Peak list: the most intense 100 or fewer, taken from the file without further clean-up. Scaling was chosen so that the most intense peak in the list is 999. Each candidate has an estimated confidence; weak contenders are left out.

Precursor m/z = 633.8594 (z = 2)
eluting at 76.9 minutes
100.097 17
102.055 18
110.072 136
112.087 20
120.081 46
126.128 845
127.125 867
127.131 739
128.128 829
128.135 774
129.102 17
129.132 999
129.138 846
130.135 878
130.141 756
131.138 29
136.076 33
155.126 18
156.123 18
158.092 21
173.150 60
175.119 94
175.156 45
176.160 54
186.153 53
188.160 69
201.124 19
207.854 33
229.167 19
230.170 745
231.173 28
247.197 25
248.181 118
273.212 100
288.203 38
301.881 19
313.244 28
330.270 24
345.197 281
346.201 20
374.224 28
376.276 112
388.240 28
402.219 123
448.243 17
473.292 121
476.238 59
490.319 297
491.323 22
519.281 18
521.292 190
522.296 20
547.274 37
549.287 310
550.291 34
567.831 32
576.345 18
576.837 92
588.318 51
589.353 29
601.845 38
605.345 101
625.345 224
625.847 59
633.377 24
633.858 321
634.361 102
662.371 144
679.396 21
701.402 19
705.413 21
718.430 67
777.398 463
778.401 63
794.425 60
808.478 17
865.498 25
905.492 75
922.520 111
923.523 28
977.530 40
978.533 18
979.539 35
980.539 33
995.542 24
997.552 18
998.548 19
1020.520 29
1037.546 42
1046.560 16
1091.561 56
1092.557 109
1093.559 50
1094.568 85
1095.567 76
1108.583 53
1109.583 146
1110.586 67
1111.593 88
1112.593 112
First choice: (+229.16)-DGFLDNK(+229.16), fair
What each peak is:
120.081	immonium F
126.128	reporter ion
127.125	reporter ion
127.131	reporter ion
128.128	reporter ion
128.135	reporter ion
129.132	reporter ion
129.138	reporter ion
130.135	reporter ion
130.141	reporter ion
131.138	reporter ion
230.170	cleaved tag
231.173	cleaved tag iso1
345.197	b1
346.201	b1 iso1
374.224	a2
376.276	y1
402.219	b2
473.292	y2-NH3
490.319	y2
491.323	y2 iso1
521.292	a3
522.296	a3 iso1
549.287	b3
550.291	b3 iso1
588.318	y3-NH3
605.345	y3
625.345	precursor-NH3^2+
625.847	precursor-NH3^2+ iso1
633.858	precursor^2+
634.361	precursor^2+ iso1
662.371	b4
701.402	y4-NH3
718.430	y4
777.398	b5
778.401	b5 iso1
865.498	y5
905.492	y6-NH3
922.520	y6
923.523	y6 iso1

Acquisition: The sample was sourced from Mus musculus. Conditions of this sample: material: heart; mixed conditions: sexes and strains or genotypes in one TMT set; fraction: 3. Peptides were generated by digestion with trypsin. Note that the data were acquired on Q Exactive HF with HCD fragmentation.